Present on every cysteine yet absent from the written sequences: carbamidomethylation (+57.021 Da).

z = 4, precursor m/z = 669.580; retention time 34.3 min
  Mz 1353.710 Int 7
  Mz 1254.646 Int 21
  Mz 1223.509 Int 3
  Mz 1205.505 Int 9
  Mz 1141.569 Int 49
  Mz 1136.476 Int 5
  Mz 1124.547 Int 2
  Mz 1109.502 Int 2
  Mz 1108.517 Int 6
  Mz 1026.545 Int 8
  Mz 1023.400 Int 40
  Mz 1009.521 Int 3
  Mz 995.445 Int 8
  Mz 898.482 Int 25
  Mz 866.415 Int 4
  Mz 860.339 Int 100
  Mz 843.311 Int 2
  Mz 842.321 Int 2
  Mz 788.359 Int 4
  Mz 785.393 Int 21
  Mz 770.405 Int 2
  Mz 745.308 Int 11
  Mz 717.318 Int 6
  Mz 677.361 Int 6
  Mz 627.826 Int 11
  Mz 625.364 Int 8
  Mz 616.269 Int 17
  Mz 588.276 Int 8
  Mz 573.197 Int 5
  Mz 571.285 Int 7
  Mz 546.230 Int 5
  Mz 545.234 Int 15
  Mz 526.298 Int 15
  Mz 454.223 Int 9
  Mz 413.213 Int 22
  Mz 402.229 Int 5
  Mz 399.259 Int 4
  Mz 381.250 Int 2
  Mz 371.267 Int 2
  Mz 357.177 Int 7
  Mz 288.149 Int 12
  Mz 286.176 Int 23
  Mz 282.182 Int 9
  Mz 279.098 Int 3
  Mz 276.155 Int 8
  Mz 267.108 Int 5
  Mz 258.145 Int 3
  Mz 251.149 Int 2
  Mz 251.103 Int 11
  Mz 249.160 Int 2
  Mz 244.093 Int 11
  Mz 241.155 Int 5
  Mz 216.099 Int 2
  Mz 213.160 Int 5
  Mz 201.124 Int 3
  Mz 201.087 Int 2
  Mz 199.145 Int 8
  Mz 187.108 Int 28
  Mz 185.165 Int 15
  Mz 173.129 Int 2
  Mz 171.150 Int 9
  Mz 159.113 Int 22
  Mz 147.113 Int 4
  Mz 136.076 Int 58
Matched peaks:
immonium Y	136.076
y1	147.113
internal SV-CO	159.113
internal VV-CO	171.150
internal LS-CO	173.129
internal VL-CO	185.165
internal SV	187.108
internal VV	199.145
internal AE	201.087
internal LS	201.124
internal VL	213.160
internal N[Deamidated]Q-CO	216.099
internal N[Deamidated]Q	244.093
internal DY-CO	251.103
internal LH	251.149
y2-H2O	258.145
internal HE	267.108
y2	276.155
internal DY	279.098
internal SVV	286.176
b2	288.149
internal LN[Deamidated]Q	357.177
internal LSVV	399.259
y3	413.213
y4	526.298
b4	545.234
y9²⁺	571.285
internal PCAED	573.197
a5	588.276
b5	616.269
y5	625.364
y10²⁺	627.826
y11²⁺	677.361
a6	717.318
b6	745.308
y13²⁺	770.405
y6	785.393
b7-H2O	842.321
b7-NH3	843.311
b7	860.339
y7	898.482
y8-NH3	1009.521
b8	1023.400
y8	1026.545
y9-NH3	1124.547
b9	1136.476
y9	1141.569
b10-H2O	1205.505
b10	1223.509
y10	1254.646
y11	1353.710
ID: RMPCAEDYLSVVLN[Deamidated]QLCVLHEK
How sure: fairly confident, 95%
Lower-ranked matches: RMPCAEDYLSVVLNQ[Deamidated]LCVLHEK (doubtful, 5%)
The peaks do not settle the modification site.
Modified residues: deamidation on N14 | Calculated monoisotopic mass: 2674.2917 Da | Explained intensity: 91% | Bond coverage: 19 of 21 | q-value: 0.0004 | Protein: Albumin (ALB, P02768) | Location: 469-490 | Organism: Homo sapiens | Neutral mass: 2674.291 Da | Order taken from the database: R1-M2, P3-C4

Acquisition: Species of origin: Homo sapiens. The peptides result from digestion with trypsin. Precursors were fragmented using HCD; instrument: Q Exactive HF.